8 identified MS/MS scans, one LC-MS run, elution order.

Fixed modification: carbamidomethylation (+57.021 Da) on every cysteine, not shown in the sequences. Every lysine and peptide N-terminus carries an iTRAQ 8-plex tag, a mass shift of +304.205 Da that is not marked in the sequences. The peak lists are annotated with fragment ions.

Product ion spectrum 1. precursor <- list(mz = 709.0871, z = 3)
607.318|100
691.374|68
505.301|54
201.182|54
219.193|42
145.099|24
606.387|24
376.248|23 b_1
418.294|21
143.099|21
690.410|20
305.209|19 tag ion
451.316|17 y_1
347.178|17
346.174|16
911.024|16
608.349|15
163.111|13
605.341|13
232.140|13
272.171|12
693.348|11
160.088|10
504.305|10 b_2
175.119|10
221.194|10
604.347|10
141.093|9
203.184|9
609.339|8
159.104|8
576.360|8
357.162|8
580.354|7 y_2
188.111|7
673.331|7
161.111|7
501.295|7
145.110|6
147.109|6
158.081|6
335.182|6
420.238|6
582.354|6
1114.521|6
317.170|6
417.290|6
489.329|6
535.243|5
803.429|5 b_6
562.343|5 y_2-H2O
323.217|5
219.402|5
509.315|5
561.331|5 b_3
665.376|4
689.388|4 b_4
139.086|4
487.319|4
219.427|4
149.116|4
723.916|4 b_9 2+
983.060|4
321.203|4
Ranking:
#1 AQGQGGPNKVEK 90%
Monoisotopic mass: 2124.2419 Da
Precursor mass error: -1.2 ppm

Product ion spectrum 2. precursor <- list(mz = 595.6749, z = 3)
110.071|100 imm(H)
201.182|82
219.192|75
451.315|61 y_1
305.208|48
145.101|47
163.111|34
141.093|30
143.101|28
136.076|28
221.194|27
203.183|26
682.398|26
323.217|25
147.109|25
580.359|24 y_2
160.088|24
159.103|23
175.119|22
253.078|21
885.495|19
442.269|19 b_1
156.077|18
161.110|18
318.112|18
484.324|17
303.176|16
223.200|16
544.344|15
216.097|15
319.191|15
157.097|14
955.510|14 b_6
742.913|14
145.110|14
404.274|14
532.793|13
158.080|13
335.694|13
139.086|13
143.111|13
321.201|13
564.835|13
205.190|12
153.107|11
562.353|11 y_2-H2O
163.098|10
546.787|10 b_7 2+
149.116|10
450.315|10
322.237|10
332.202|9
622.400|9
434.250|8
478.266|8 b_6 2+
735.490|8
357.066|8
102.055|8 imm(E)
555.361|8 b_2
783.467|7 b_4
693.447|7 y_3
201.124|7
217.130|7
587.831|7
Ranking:
#1 HIEVGDHIEK 99%
Monoisotopic mass: 1784.0042 Da
Precursor mass error: -0.7 ppm

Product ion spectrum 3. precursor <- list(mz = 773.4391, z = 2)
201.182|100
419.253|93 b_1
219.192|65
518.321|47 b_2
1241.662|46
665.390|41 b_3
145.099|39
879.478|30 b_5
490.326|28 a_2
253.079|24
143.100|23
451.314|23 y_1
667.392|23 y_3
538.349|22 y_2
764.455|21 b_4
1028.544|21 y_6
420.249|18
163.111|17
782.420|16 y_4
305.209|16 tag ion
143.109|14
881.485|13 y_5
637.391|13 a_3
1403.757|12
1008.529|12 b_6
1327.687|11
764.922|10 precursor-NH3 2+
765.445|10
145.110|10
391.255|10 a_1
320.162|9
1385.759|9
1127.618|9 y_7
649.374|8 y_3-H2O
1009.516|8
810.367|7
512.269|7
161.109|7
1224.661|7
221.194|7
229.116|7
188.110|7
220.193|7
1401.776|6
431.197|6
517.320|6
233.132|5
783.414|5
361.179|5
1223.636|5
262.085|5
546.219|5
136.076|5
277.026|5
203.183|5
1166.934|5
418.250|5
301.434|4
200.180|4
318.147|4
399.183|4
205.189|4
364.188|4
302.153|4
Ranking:
#1 NVFVDESK 99%
Monoisotopic mass: 1544.8660 Da
Precursor mass error: -1.5 ppm

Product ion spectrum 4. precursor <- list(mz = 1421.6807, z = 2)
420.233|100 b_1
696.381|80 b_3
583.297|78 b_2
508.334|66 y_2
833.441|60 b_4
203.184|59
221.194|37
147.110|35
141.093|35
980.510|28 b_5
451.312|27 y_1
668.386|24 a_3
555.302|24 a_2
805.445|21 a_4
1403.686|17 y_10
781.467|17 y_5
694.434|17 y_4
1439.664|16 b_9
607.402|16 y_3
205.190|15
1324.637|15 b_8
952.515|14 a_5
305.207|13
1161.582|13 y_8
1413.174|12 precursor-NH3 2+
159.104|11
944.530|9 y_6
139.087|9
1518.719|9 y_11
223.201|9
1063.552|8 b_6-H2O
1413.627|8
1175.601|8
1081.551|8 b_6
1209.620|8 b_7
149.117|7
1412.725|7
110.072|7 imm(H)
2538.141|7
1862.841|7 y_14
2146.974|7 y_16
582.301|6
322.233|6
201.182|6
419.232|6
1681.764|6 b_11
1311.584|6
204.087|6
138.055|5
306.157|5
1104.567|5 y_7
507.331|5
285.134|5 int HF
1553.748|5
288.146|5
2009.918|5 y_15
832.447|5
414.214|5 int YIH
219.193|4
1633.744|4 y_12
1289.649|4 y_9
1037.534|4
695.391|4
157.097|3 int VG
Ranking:
#1 DYIHFTQDDNQGCYSSVGK 99%
Monoisotopic mass: 2841.3489 Da
Precursor mass error: -0.7 ppm

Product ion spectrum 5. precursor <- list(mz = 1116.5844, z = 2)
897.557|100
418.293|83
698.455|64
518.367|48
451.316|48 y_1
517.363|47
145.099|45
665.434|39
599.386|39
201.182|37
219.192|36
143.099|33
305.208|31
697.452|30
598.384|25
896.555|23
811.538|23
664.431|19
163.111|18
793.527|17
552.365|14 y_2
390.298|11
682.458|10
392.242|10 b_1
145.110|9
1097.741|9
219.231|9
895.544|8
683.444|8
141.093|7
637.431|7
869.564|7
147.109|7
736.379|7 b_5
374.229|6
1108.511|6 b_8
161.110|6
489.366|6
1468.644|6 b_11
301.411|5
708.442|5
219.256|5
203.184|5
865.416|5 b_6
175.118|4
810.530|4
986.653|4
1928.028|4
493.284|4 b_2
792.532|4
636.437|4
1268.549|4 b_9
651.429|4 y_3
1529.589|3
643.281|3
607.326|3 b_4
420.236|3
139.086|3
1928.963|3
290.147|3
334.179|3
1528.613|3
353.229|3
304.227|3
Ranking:
#1 STGGEEQDCLSLVTK 90%
Monoisotopic mass: 2231.1565 Da
Precursor mass error: -1.0 ppm

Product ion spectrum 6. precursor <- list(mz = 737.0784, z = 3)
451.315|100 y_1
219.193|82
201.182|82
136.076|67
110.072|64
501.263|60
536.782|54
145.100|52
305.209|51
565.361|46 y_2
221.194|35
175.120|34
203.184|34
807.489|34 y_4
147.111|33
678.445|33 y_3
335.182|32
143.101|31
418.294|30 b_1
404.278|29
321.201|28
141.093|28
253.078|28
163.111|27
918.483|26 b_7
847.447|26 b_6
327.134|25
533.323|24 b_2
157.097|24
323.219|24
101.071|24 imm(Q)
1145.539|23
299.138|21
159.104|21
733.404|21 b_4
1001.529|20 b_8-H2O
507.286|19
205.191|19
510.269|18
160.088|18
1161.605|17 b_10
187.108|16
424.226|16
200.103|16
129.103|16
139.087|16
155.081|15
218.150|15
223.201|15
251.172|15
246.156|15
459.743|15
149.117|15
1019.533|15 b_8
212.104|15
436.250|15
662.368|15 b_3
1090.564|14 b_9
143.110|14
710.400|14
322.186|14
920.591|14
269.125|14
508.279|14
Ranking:
#1 LDEAGGATAAQIEINK 99%
Monoisotopic mass: 2208.2211 Da
Precursor mass error: -3.5 ppm

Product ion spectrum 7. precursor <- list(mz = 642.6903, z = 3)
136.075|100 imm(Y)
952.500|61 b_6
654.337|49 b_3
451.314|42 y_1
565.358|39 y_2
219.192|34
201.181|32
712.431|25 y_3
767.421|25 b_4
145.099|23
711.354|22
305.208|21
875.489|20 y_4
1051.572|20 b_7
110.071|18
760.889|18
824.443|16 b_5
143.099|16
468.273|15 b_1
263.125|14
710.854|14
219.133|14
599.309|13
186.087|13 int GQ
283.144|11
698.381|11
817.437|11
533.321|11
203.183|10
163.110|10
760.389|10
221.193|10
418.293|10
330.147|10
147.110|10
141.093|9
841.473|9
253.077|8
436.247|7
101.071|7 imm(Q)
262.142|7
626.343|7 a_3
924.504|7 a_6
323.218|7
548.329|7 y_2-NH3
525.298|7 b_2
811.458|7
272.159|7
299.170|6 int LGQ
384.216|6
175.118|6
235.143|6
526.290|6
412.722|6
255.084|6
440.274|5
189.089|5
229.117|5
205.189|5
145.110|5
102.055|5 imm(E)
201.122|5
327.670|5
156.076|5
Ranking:
#1 YGELGQVYFNK 99%
Monoisotopic mass: 1925.0508 Da
Precursor mass error: -0.9 ppm

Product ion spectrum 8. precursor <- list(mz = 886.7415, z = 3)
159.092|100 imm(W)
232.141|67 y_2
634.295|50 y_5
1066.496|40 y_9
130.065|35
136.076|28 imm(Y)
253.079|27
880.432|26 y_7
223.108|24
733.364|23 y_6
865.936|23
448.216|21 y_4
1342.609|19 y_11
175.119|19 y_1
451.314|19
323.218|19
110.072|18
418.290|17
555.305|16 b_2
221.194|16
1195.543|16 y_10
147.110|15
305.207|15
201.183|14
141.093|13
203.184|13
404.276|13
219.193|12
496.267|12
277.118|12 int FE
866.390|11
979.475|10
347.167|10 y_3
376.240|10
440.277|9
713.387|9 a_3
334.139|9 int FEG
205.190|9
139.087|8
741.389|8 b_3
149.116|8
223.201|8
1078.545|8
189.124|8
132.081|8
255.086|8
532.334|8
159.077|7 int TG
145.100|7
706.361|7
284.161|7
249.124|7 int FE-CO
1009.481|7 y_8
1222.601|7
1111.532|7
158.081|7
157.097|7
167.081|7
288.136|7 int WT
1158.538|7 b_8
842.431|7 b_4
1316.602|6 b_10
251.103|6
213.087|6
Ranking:
#1 SYWTGGSDSAFEGEFVWTDGR 99%
Monoisotopic mass: 2657.1977 Da
Precursor mass error: +1.9 ppm

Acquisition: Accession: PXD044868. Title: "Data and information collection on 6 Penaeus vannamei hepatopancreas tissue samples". The sample is from Penaeus vannamei. Sample conditions: material: hepatopancreas; treatment: white spot syndrome virus infection; time: 12 h post infection. enzyme=trypsin. Run on Q Exactive HF.